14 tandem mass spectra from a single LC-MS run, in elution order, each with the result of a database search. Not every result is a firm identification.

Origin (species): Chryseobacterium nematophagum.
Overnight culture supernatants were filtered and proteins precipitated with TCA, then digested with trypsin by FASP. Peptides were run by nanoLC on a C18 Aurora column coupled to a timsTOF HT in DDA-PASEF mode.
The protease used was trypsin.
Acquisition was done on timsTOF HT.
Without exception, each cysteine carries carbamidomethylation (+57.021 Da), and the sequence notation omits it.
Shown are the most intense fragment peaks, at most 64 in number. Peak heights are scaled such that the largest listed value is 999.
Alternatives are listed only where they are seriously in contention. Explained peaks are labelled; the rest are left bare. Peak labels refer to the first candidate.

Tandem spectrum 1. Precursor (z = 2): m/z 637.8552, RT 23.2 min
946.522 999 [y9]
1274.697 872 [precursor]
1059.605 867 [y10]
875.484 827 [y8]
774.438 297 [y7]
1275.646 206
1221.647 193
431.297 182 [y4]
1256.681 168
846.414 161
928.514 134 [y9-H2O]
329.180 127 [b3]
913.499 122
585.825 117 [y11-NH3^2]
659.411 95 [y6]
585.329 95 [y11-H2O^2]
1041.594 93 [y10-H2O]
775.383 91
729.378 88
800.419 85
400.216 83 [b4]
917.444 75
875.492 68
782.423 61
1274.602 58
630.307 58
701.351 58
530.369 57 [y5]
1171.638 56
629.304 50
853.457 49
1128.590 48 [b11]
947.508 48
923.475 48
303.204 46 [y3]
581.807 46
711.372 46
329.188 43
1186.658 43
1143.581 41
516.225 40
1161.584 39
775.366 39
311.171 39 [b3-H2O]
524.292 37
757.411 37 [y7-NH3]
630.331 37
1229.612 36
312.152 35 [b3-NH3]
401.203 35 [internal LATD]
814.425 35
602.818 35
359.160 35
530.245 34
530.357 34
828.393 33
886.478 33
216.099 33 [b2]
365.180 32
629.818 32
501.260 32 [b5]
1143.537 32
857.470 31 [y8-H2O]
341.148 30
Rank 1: SQLATDEVKGVK 0.99
Error: +6.3 ppm; Source protein: T9SS C-terminal target domain-containing protein (D1632_13320, A0A3M7L755); Specificity: one end was not made by the enzyme; Order taken from the database: S1-Q2, G10-V11

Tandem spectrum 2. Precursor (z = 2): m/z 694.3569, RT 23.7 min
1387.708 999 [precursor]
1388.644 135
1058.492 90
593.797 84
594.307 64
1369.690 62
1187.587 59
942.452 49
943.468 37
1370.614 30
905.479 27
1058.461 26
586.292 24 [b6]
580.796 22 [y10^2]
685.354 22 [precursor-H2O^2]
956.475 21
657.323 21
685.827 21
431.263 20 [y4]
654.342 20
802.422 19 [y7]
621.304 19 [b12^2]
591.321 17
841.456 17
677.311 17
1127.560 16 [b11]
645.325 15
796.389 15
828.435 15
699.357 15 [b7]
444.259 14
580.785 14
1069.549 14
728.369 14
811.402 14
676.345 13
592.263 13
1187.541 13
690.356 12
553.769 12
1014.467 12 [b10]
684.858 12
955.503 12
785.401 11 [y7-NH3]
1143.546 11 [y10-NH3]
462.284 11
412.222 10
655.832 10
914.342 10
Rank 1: VGADKDLQ[Deamidated]EGINK 0.75

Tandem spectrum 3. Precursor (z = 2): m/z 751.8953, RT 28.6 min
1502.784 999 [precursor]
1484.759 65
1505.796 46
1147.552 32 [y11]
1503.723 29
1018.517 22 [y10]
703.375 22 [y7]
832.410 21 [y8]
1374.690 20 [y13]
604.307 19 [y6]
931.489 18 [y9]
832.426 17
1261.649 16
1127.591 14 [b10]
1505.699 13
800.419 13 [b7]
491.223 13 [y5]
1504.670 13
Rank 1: KNIESVEVIDGSGR 0.90
Error: +1.6 ppm; Source protein: T9SS C-terminal target domain-containing protein (D1632_04965, A0A3M7LFJ5); Specificity: one end was not made by the enzyme; Order taken from the database: N2-I3, G11-R14

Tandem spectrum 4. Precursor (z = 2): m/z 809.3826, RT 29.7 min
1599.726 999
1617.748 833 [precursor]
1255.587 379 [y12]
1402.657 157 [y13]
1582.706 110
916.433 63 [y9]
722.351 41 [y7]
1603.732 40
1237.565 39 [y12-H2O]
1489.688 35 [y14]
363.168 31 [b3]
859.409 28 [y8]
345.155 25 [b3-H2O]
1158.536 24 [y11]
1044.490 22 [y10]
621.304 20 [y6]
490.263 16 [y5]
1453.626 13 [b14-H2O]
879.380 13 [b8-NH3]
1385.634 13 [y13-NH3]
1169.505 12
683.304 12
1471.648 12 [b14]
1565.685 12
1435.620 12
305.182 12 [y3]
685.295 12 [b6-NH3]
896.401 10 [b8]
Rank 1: QSFPNQGHTMNASAK 0.99
Error: +8.7 ppm; Source protein: Alpha/beta hydrolase (D1632_03905, A0A3M7LG72); Specificity: one end was not made by the enzyme; Order taken from the database: N11-A12, S13-A14

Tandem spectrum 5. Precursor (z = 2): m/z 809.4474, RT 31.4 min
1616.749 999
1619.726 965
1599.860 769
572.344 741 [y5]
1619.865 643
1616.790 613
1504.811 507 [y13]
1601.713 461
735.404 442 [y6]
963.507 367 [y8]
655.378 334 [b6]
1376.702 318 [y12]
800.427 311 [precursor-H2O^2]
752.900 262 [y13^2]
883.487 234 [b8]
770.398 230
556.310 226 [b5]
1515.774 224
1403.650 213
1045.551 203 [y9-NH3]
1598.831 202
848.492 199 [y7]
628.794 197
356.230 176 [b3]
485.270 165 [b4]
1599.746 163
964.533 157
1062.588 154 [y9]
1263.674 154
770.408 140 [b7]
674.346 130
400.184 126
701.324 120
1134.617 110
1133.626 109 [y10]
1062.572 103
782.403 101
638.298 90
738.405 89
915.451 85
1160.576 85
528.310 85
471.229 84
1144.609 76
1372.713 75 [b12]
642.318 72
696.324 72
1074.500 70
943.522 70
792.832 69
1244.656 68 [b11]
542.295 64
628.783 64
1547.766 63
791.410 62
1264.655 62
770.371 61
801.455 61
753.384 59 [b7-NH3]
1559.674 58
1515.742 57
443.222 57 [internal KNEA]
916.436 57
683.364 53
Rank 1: IKNEAVDIYPTQVK 0.99
Error: +1.8 ppm; Source protein: T9SS C-terminal target domain-containing protein (D1632_17695, A0A3M7L838); Specificity: one end was not made by the enzyme; Order taken from the database: P10-T11, V13-K14

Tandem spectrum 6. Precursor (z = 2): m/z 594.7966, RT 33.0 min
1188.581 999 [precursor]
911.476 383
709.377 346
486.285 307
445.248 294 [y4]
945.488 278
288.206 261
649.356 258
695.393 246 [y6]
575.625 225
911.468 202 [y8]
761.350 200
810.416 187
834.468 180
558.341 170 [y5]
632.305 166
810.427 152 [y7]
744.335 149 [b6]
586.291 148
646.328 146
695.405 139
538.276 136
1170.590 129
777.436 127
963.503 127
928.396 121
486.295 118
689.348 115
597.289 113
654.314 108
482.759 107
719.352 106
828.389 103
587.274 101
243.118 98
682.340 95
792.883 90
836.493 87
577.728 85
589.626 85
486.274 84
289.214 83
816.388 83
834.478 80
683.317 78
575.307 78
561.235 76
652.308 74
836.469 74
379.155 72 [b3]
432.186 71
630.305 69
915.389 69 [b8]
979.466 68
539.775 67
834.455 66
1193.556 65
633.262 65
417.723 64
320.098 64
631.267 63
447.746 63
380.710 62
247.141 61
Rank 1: NYTDHLGNVR 0.90
Error: +8.7 ppm; Specificity: one end was not made by the enzyme; Order taken from the database: N1-Y2, G7-N8, V9-R10

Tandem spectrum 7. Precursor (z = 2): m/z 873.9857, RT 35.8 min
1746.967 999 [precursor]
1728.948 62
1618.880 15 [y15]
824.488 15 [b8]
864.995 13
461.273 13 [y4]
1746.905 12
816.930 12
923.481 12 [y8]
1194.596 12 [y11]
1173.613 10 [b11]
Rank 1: KPLLTAAEGEYIVQSK 0.90
Error: +0.3 ppm; Source protein: LysM peptidoglycan-binding domain-containing protein (D1632_03620, A0A3M7LFW1); Specificity: one end was not made by the enzyme; Order taken from the database: P2-T5, A6-E8, G9-Y11, V13-K16

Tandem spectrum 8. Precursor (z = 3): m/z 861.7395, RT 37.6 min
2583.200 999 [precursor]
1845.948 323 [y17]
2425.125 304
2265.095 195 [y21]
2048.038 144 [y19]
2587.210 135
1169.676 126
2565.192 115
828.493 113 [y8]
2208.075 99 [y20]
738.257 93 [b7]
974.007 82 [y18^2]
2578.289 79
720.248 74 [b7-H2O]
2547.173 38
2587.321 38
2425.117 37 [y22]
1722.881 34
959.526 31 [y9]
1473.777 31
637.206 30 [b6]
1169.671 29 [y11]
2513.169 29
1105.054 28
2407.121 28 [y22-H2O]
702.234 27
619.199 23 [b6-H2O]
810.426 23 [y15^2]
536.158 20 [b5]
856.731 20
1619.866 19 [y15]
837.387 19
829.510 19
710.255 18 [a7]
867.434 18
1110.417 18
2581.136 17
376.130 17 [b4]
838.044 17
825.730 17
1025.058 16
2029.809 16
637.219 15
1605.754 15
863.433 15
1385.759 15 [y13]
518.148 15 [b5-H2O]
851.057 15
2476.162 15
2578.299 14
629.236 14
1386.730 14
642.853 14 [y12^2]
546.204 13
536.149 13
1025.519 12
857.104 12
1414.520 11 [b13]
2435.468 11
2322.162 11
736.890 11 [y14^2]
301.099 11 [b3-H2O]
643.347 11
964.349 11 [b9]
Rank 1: ASCGCTTPQ[Deamidated]FSTDPIMPGKSAQIK 0.98
Error: +5.9 ppm; Order taken from the database: A1-S2, P8-Q9, P14-I15, P17-K24

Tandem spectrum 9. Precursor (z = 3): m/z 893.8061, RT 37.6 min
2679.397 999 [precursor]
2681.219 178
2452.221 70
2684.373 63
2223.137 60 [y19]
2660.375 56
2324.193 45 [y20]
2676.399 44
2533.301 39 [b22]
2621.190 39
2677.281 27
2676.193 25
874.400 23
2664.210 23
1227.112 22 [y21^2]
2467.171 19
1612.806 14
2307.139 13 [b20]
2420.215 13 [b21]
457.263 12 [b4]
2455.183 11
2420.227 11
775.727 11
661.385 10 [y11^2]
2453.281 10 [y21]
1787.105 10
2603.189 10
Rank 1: LIETPSVKDEMN[Deamidated]GTFRVNHHLLK 0.75

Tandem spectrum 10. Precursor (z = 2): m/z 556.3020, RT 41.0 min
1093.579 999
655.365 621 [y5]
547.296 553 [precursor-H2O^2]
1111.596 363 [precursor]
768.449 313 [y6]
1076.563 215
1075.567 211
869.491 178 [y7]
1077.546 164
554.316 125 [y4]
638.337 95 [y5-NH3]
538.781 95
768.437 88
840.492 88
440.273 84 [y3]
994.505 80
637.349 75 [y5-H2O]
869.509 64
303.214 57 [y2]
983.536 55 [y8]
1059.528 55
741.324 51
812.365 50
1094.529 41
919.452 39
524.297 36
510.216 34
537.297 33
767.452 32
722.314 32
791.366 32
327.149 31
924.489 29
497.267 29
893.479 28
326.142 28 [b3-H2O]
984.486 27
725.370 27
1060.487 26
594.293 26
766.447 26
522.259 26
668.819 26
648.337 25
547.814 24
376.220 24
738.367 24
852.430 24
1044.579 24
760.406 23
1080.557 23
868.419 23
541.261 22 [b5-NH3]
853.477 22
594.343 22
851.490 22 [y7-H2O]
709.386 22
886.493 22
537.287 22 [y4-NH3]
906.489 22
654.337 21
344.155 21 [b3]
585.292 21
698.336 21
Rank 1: QNTITNHKR 0.99
Error: +0.0 ppm; Source protein: RHS repeat-associated core domain-containing protein (D1632_15395, A0A3M7L9P9); Specificity: one end was not made by the enzyme; Order taken from the database: K8-R9

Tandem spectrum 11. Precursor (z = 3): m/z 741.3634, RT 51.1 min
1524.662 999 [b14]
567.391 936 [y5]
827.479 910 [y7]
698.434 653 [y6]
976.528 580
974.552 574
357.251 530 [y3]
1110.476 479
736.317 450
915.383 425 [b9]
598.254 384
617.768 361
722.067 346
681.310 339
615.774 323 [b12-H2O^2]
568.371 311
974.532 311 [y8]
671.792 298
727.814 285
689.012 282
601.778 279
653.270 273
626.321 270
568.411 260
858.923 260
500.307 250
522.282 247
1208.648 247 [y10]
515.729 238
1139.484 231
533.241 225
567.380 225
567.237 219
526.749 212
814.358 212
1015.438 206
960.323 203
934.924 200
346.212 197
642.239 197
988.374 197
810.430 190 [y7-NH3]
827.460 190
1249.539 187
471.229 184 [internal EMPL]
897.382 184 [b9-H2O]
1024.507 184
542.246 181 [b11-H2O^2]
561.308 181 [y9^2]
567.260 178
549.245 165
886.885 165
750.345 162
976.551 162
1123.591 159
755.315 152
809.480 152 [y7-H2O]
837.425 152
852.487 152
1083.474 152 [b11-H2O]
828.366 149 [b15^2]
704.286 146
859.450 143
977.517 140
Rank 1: ASQ[Deamidated]TQSHSSVSFFEMPLPIK 0.45; or ASQTQ[Deamidated]SHSSVSFFEMPLPIK 0.40
Same sequence; the site is what is uncertain.
Source protein: Aminopeptidase N (D1632_13225, A0A3M7L965)

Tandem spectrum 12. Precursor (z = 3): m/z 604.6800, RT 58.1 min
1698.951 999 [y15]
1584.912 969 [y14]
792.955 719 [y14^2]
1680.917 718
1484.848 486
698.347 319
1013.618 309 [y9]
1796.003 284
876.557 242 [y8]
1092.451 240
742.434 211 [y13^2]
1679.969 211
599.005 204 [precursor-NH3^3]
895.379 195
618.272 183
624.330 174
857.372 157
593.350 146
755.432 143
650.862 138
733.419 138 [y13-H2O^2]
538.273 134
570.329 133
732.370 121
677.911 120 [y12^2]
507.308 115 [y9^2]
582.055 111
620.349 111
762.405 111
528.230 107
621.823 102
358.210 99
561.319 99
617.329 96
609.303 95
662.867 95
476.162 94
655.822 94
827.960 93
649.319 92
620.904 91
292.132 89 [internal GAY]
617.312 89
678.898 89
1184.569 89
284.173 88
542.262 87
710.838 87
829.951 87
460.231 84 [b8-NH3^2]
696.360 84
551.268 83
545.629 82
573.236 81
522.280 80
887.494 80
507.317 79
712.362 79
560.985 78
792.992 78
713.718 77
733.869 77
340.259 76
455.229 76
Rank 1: INTQ[Deamidated]DLIHGAYLIVIK 0.75

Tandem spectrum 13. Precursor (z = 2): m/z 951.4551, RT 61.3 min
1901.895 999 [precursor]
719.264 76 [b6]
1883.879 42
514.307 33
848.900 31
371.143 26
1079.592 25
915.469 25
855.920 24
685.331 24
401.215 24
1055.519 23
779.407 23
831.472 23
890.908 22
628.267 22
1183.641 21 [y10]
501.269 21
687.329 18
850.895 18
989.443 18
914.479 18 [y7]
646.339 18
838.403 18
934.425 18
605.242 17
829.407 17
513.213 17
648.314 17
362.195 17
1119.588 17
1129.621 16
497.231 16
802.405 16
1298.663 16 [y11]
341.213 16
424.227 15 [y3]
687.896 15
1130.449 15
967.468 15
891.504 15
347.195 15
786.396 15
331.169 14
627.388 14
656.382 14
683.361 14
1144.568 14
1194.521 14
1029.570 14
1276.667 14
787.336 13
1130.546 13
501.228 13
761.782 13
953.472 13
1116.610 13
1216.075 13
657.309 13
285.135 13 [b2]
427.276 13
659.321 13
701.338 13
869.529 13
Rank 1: HFMGMN[Deamidated]GVLTLFENYK 0.50

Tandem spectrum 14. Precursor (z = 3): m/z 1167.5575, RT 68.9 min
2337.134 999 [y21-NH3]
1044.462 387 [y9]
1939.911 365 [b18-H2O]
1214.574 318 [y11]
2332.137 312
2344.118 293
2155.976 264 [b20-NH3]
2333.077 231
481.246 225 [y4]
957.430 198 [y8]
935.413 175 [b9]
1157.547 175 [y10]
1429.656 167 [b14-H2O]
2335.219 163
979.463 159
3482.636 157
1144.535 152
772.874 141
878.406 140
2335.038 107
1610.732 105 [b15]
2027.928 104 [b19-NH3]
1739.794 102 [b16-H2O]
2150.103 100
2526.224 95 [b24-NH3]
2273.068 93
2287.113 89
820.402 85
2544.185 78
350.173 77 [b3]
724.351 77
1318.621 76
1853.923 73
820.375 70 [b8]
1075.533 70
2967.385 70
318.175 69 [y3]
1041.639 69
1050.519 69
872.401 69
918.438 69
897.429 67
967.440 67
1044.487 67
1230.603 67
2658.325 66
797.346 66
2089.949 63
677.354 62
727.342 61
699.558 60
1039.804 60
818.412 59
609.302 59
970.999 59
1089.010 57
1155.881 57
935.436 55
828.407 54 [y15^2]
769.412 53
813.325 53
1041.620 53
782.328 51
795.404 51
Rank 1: SYVGQGLDDPNSTIYFSISQLGLSSM[Oxidation]EIYGNK with an M+1 precursor 0.75; or SYVGQGLDDPNSTIYFSISQ[Deamidated]LGLSSM[Oxidation]EIYGNK 0.10
The 1 Da shift has two readings: isotope or deamidation.